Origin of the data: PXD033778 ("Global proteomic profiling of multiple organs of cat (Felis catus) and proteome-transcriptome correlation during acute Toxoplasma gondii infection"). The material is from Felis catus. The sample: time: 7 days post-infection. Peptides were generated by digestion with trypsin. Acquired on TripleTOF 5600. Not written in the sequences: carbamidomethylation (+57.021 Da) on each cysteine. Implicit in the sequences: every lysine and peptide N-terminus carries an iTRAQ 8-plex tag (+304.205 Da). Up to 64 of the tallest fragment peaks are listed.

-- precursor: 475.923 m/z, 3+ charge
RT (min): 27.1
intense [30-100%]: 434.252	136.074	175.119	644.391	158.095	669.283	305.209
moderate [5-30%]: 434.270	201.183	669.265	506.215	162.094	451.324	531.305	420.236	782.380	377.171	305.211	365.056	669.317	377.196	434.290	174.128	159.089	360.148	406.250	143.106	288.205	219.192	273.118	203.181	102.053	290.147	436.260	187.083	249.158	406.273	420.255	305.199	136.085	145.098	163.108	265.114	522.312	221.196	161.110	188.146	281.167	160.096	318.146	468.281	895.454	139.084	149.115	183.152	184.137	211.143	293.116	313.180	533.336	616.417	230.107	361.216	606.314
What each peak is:
y1	175.119
y2	290.147
y3	377.171
y4	506.215
y5	669.283
y6	782.380
y7	895.454
b1	434.252
b2	531.305
b3	644.391
y1-NH3	158.095
y2-NH3	273.118
y3-NH3	360.148
int PL	211.143
imm Y	136.074
whole tag	305.211
Leading candidate: EPLIYESDR
Certainty: 99%
Modifications: only the fixed ones; Theoretical neutral mass: 1424.7454 Da; Protein's organism: Felis catus; Order not fixed by the main ion series: none